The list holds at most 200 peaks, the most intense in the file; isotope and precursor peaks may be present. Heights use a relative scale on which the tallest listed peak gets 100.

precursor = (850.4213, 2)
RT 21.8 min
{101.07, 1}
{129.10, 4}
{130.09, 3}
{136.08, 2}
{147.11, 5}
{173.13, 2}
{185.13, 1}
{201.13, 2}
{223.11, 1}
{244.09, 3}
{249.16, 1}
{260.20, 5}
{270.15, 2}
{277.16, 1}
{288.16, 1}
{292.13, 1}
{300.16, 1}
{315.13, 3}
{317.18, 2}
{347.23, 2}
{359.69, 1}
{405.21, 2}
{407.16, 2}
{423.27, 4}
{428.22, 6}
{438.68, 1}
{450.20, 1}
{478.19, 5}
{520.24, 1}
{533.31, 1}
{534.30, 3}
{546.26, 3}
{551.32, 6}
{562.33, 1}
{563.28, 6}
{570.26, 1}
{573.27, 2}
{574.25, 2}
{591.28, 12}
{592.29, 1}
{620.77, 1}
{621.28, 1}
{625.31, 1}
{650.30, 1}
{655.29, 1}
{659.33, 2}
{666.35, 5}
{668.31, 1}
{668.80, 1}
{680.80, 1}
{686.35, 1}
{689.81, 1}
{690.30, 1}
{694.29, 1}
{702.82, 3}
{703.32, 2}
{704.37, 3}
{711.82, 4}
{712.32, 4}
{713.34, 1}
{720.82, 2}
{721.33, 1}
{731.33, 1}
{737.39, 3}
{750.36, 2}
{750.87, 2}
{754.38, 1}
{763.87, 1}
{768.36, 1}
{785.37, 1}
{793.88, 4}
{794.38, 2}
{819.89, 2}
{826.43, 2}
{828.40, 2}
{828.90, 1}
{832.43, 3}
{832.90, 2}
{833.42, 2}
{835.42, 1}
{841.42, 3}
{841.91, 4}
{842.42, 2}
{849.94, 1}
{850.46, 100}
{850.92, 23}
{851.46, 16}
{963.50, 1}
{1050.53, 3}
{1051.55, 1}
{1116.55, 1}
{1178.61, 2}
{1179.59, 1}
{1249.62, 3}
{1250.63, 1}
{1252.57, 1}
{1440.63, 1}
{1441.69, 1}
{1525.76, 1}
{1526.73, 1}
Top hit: LSSYAQSHLENTSIK and a sodium ion in place of a proton (+21.982 Da), position not fixed by the fragments
Assignment confidence: strong
Species: Saccharomyces cerevisiae
What each peak is:
101.07	immonium Q
129.10	y1-H2O
130.09	y1-NH3
136.08	immonium Y
147.11	y1
173.13	a2
201.13	b2
260.20	y2
270.15	b3-H2O
288.16	b3
347.23	y3
405.21	y7-NH3++
450.20	int. SYAQ
562.33	y5
625.31	y11++
650.30	b6
668.31	b12-H2O++
668.80	b12-H2O++ M+1
711.82	b13-H2O++
712.32	b13-H2O++ M+1
713.34	y6
720.82	b13++
721.33	b13++ M+1
750.36	y13++
750.87	y13++ M+1
768.36	b14-H2O++
785.37	y14-NH3++
793.88	y14++
794.38	y14++ M+1
826.43	y7
841.42	precursor-H2O++
841.91	precursor-NH3++
963.50	y8
1050.53	y9
1178.61	y10
1249.62	y11
1250.63	y11 M+1
1252.57	b11
1440.63	b13

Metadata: Sample source (organism): Saccharomyces cerevisiae. The study screens AMPylated (and phosphorylated) proteins in yeast mitochondria from wild-type cells and cells lacking the SelO-family AMPylase Fmp40. Percoll-purified mitochondria from both strains were analysed label-free, alongside Trx3-myc pull-downs from both backgrounds. A role for Atp16 serine 29 modification in ATP synthase coupling was then tested with point mutants. Recorded for this sample: material: mitochondria; genotype: fmp40 deletion; method: Orbitrap Exploris 480, DDA positive mode. Cleavage enzyme: trypsin. Fragmentation used: HCD.